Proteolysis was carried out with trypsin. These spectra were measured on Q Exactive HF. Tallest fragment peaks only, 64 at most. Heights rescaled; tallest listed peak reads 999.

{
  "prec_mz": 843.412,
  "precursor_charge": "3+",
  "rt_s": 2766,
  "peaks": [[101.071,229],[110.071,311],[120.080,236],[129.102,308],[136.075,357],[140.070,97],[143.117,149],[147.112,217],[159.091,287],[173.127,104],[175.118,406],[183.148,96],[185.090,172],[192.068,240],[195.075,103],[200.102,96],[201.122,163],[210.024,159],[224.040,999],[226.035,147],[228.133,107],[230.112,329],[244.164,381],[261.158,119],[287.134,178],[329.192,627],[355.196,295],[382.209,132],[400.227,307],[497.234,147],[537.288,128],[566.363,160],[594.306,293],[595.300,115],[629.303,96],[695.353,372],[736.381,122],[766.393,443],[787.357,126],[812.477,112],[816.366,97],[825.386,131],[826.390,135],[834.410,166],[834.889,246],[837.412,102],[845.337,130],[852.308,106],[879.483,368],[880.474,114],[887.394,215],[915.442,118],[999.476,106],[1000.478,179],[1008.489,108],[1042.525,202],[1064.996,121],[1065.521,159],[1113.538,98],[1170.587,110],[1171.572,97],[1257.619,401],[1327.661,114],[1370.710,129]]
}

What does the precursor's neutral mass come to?
2527.214 Da, calculated as (m/z − 1.00728) × 3.

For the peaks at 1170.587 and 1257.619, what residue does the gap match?
The observed gap, 87.032, agrees with the residue mass of serine (S), 87.032.

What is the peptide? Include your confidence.
QTGIGGWSDQQLSQYLATGHAPGR, secure

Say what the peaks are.
101.071 → a1
110.071 → Imm-H
136.075 → Imm-Y
159.091 → Imm-W
173.127 → int LS-CO
175.118 → y1
201.122 → int LS
228.133 → int GIG
230.112 → b2
287.134 → b3
329.192 → y3
382.209 → b4-H2O
400.227 → y4
497.234 → b6-NH3
537.288 → y5
594.306 → y6
695.353 → y7
766.393 → y8
787.357 → b8
837.412 → prec-H2O 3+
879.483 → y9
999.476 → y18-NH3 2+
1042.525 → y10
1064.996 → b20 2+
1170.587 → y11
1257.619 → y12
1370.710 → y13